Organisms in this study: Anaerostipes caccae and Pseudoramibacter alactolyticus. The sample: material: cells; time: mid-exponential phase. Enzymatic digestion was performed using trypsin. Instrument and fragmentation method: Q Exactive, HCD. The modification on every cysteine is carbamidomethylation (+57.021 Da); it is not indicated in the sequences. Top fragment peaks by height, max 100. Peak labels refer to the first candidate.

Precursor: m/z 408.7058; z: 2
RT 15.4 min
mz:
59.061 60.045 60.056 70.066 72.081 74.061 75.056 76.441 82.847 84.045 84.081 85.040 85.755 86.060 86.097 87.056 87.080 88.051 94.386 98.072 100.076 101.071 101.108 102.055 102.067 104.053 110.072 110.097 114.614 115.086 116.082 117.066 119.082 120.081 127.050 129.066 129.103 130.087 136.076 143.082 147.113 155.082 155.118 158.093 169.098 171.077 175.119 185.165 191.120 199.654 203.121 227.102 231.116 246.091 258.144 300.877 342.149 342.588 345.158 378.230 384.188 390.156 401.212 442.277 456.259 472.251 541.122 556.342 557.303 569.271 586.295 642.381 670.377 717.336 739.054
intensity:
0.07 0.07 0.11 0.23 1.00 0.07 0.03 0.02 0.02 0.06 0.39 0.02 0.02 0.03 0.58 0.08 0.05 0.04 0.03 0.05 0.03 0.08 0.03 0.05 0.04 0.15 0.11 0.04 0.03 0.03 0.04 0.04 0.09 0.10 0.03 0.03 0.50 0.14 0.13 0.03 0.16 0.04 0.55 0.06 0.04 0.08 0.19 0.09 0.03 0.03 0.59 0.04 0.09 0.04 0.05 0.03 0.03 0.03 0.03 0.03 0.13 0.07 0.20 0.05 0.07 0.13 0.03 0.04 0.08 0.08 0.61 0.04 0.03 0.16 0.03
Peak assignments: 175.119 is y1 +R; 401.212 is y3 +PE; 472.251 is y4 +A; 586.295 is y5 +N; 717.336 is y6 +M; 231.116 is b2 +VM; 345.158 is b3 +N; 158.093 is y1-17; 384.188 is y3-17; 569.271 is y5-17; 203.121 is a2; 169.098 is int. AP; 227.102 is int. PE; 246.091 is int. MN; 70.066 is imm. P; 72.081 is imm. V; 84.045 is imm. E-18; 87.056 is imm. N; 102.055 is imm. E; 104.053 is imm. M
ID: VMNAPER
Posterior probability: 0.99
Modifications: none | Theoretical neutral mass: 815.3960 Da | Precursor mass error: +1.3 ppm | Cleavages seen: 5 of 6 | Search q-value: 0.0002 | Order not fixed by the main ion series: P5-E6